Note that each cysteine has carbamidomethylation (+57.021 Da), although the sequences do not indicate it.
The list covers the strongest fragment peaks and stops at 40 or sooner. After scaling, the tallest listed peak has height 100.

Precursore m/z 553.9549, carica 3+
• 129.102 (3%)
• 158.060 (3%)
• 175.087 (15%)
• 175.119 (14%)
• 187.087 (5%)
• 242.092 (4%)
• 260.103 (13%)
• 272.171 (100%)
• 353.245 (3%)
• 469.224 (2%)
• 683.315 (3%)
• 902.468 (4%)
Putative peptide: none found
Precursor neutral mass: 1658.843 Da

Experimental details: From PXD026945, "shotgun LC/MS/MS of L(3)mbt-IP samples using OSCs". The sample is from Drosophila melanogaster. Anti-L(3)mbt immunoprecipitation from nuclear extracts with cross-linked beads, TCA/acetone precipitation, PTS-buffer tryptic digestion, C18 desalting; nanoLC C18 (150 min gradient), Q Exactive Plus positive mode, top-10 DDA HCD. Enzymatic digestion was performed using trypsin. MS/MS on Q Exactive Plus, fragmentation by HCD.